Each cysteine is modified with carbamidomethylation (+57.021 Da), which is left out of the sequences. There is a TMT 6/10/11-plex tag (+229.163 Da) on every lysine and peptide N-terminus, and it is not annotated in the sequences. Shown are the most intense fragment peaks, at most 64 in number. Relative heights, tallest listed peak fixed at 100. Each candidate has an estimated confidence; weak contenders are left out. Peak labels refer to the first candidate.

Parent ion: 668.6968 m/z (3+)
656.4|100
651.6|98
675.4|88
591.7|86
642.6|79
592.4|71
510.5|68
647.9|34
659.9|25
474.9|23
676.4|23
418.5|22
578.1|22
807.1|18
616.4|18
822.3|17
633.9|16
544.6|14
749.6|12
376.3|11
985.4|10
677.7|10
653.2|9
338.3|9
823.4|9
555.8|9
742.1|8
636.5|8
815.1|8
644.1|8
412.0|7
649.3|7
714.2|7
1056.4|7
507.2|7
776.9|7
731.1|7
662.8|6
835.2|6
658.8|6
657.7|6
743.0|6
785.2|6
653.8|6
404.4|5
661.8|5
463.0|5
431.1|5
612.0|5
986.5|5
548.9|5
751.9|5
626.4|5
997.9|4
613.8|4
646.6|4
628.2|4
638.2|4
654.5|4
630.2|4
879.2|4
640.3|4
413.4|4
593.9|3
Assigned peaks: 338.3 [y4^2]; 376.3 [y1]; 418.5 [b6^2]; 474.9 [b7^2]; 507.2 [y2]; 510.5 [b8^2]; 578.1 [y3]; 591.7 [b9^2]; 653.8 [y9^2]; 656.4 [b10-H2O^2]; 675.4 [y4]; 676.4 [y4 isotope]; 749.6 [b12^2]; 822.3 [y5]; 823.4 [y5 isotope]; 835.2 [b6]; 985.4 [y6]; 986.5 [y6 isotope]; 1056.4 [y7]
Hits: {"QVSN(-17.03)GHIAYFPAMK": "65%"}

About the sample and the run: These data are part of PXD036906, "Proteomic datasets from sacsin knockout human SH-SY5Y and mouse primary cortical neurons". The sample originates from Mus musculus. Peptides were generated by digestion with trypsin. Note that fragmentation was by CID. Fragments were measured at unit resolution, so match them within 0.5 m/z.